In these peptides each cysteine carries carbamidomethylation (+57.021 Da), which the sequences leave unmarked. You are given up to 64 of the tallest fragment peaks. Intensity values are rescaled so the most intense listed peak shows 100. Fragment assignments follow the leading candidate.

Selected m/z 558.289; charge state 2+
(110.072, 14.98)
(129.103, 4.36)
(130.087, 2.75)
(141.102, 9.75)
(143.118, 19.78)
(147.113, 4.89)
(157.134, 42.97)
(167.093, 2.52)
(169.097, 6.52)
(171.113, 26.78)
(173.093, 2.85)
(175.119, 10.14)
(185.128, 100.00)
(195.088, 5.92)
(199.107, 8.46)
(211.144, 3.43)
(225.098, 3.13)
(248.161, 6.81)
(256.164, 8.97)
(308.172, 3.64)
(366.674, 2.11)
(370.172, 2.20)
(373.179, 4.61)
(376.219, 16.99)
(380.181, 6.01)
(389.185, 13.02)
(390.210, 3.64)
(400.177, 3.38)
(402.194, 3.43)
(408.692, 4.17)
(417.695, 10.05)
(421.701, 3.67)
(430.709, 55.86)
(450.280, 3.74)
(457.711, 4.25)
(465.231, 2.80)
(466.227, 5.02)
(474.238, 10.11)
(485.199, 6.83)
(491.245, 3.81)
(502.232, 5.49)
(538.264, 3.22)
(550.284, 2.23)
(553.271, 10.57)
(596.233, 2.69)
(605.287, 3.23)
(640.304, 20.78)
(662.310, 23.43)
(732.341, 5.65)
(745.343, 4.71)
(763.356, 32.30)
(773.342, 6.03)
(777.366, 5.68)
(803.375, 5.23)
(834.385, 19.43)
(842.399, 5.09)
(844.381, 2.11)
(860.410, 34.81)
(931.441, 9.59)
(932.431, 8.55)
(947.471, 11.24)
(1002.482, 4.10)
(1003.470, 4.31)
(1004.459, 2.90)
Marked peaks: {"147.113": "y1", "248.161": "y2", "376.219": "y4", "491.245": "y5", "605.287": "y6", "662.310": "y7", "763.356": "y8", "860.410": "y9", "430.709": "y9 2+", "931.441": "y10", "466.227": "y10 2+", "1002.482": "y11", "185.128": "b2", "256.164": "b3", "129.103": "y1-H2O", "130.087": "y1-NH3", "745.343": "y8-H2O", "373.179": "y8-H2O 2+", "842.399": "y9-H2O", "421.701": "y9-H2O 2+", "457.711": "y10-NH3 2+", "157.134": "a2", "141.102": "internal AP-CO", "169.097": "internal AP", "171.113": "internal PT-CO", "173.093": "internal AT", "199.107": "internal PT", "370.172": "internal PTGN", "485.199": "internal PTGND"}
Proposed sequence: LAAPTGNDGATK
Est. probability: 99%
Modified residues: none; Molecular formula: C46H78N14O18; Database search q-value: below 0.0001; Protein match: Nucleoside diphosphate kinase 6 (CHLRE_16g654300v5, Q69B19); Protein positions: 228-239; Taxon: Chlamydomonas reinhardtii; Observed mass: 1114.563 Da; Residues the ladder does not order: G9-A10

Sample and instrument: Species of origin: Chlamydomonas reinhardtii. Sample details: strain: 21gr (CC-1690, mt+); genotype: wild type; material: cilia. Proteolytic enzyme: trypsin. MS/MS on Q Exactive HF, fragmentation by HCD.